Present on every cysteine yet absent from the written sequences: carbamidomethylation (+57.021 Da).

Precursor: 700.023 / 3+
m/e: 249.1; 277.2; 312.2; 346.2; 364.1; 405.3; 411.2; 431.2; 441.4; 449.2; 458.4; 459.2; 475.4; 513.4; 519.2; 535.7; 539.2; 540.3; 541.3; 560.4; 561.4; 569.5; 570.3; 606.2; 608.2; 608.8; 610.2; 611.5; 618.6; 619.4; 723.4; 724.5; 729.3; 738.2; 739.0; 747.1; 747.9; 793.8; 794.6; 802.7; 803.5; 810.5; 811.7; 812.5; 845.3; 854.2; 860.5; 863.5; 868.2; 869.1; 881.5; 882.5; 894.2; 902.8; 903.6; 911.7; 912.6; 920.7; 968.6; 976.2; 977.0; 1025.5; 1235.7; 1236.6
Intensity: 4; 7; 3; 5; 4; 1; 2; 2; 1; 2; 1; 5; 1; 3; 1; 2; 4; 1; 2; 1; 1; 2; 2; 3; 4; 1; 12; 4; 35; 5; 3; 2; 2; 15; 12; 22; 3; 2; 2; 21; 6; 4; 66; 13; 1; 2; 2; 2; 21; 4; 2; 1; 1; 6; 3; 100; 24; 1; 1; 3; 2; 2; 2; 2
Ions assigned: {"y2": 312.2, "y4": 539.2, "y5": 610.2, "y6": 723.4, "y7": 810.5, "y10^2": 513.4, "y12^2": 618.6, "y14^2": 747.1, "y15^2": 811.7, "y16^2": 868.2, "y17^2": 911.7, "y17^3": 608.2, "y18^2": 976.2, "b2": 277.2, "b3": 364.1, "b5": 606.2, "y15-H2O^2": 802.7, "b3-H2O": 346.2, "b4-H2O": 459.2, "a2": 249.1, "y14-H2O^2 or y14-NH3^2": 738.2, "y4+i": 540.3}
Plausible peptides:
  FESIEQEPLGSASIAQVHR [0.99]
Modifications: none; Bond coverage: 12 of 18; Protein: Ubiquinone biosynthesis protein (B9G79_16195, A0A1Z3NC11); Protein positions: 63-81; Residues the ladder does not order: Q6-E7, P8-L9, G10-A12, Q16-V17, H18-R19

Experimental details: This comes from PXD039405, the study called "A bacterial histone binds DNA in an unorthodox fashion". The sample: organism: Bdellovibrio bacteriovorus; material: cells; extract: sucrose gradient top fraction (soluble cytosolic proteins); method: LTQ Orbitrap Velos, CID, 120 min stepped gradient. Enzyme used for proteolysis: trypsin. The data were collected using CID fragmentation. The fragment scans are low resolution (about ±0.5 m/z).